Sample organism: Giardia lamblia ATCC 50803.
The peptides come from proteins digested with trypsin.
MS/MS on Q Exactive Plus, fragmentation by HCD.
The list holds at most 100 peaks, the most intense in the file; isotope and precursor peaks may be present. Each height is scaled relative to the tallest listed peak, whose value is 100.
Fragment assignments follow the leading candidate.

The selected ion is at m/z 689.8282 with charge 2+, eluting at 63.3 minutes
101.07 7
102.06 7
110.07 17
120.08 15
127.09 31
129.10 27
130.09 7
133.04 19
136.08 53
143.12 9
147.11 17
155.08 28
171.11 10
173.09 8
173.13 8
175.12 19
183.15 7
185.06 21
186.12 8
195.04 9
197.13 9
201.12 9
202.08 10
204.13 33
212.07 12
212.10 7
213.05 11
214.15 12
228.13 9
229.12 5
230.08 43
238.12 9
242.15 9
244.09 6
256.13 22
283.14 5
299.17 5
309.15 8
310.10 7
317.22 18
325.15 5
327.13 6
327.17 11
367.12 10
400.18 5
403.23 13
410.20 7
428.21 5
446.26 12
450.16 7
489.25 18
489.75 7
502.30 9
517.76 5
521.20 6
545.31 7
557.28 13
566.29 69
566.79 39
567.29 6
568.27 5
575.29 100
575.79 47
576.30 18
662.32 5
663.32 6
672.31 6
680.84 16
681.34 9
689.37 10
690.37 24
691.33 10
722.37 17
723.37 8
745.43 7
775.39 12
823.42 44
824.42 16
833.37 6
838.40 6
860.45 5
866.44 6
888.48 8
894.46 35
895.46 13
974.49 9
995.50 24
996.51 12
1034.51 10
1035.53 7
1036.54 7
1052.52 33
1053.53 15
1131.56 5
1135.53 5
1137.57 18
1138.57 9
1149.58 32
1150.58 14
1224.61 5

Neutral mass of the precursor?
Subtract 1.00728 from the m/z and multiply the result by 2: 1377.642 Da.

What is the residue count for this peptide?
Number of residues: 13.

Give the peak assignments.
147.11 [y1 +K], 204.13 [y2 +G], 317.22 [y3 +L], 446.26 [y4 +E], 722.37 [y6 +FE], 823.42 [y7 +T], 894.46 [y8 +A], 995.50 [y9 +T], 1052.52 [y10 +G], 1149.58 [y11 +P], 230.08 [b2 +DN], 327.13 [b3 +P], 129.10 [y1-H2O], 130.09 [y1-NH3], 186.12 [y2-H2O], 489.25 [y9-H2O²⁺], 1034.51 [y10-H2O], 517.76 [y10-H2O²⁺], 1131.56 [y11-H2O], 566.29 [y11-H2O²⁺], 212.07 [b2-H2O], 213.05 [b2-NH3], 310.10 [b3-NH3], 367.12 [b4-NH3], 202.08 [a2], 127.09 [int PG-CO], 143.12 [int LG-CO], 155.08 [int PG], 171.11 [int LG], 173.09 [int TA], 212.10 [int NP], 238.12 [int PGT-H2O], 256.13 [int PGT], 327.17 [int PGTA], 428.21 [int PGTAT], 102.06 [E immonium], 120.08 [F immonium], 489.75 [y9-H2O²⁺ M+1], 566.79 [y11-H2O²⁺ M+1], 567.29 [y11-H2O²⁺ M+2], 723.37 [y6 M+1], 824.42 [y7 M+1], 895.46 [y8 M+1], 996.51 [y9 M+1], 1053.53 [y10 M+1], 1150.58 [y11 M+1]

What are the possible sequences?
- DNPGTATFEELGK - 0.99

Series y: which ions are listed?
y1, y2, y3, y4, y6, y7, y8, y9, y10 and y11.

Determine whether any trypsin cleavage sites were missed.
None.

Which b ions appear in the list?
b2 and b3.